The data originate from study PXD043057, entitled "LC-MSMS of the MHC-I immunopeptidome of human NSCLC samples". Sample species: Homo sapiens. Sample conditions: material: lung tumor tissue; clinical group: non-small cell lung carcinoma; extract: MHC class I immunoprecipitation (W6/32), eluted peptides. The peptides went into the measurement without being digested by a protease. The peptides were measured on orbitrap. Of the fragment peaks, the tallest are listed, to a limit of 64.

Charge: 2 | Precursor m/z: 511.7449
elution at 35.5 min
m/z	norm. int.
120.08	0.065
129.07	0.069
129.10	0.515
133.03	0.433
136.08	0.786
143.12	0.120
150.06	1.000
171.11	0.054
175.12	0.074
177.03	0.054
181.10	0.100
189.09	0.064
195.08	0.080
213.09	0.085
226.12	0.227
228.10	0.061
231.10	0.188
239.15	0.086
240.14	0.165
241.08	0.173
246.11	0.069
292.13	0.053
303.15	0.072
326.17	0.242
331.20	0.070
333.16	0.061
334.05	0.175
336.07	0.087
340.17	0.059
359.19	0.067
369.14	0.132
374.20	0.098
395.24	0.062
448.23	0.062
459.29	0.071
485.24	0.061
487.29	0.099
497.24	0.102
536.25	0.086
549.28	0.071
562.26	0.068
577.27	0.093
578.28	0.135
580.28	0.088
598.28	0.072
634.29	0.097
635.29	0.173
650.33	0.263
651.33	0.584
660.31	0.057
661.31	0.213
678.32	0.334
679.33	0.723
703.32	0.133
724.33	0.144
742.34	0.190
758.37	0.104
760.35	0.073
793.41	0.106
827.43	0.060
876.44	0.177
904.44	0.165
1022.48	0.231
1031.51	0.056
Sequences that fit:
1. EEQKTSGIM (90%)
Modified residues: none
Theoretical neutral mass: 1021.4750 Da
Precursor error: +0.2 ppm
Protein match: Cytochrome c oxidase assembly protein COX14 (COX14, Q96I36)
Stretches of unproven order: E1-S6
Peak annotations:
y1 150.06
a2 231.10
b2-H2O 241.08
b3-H2O 369.14
b4-H2O 497.24
b5-H2O 598.28
b6 703.32
b7-H2O 742.34
b7 760.35
precursor 1022.48